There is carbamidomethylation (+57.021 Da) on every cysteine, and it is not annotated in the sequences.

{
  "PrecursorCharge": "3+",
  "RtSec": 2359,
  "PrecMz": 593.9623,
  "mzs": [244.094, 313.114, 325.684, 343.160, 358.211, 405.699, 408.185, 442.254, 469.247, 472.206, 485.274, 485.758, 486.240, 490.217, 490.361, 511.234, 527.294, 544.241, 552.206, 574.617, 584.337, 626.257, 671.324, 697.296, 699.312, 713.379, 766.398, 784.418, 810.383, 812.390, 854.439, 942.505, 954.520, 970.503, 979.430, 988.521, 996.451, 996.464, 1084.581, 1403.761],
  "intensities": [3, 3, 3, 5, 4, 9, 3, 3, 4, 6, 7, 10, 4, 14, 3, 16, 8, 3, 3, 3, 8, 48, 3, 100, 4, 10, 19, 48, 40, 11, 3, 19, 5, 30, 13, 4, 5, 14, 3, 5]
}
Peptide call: LKDQVEAWLADCGFK, high, 99%
Formula: C80H122N20O24S
Error: -0.6 ppm
Residues the ladder does not order: L1-Q4, C12-K15
Assigned peaks: 244.094 (int DQ) | 343.160 (int DQV) | 405.699 (y7^2) | 472.206 (int DQVE) | 485.274 (b4) | 485.758 (b8^2) | 490.217 (y8-NH3^2) | 511.234 (y4) | 584.337 (b5) | 626.257 (y5) | 697.296 (y6) | 713.379 (b6) | 766.398 (b7-H2O) | 784.418 (b7) | 810.383 (y7) | 942.505 (a8) | 970.503 (b8) | 979.430 (y8-NH3) | 996.464 (y8)

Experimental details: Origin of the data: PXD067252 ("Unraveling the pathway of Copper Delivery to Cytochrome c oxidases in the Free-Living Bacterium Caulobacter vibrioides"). The biological source of the sample is Caulobacter vibrioides NA1000. Experimental condition: strain: NA1000; material: whole cells. The digestion used trypsin. Instrument = timsTOF Pro.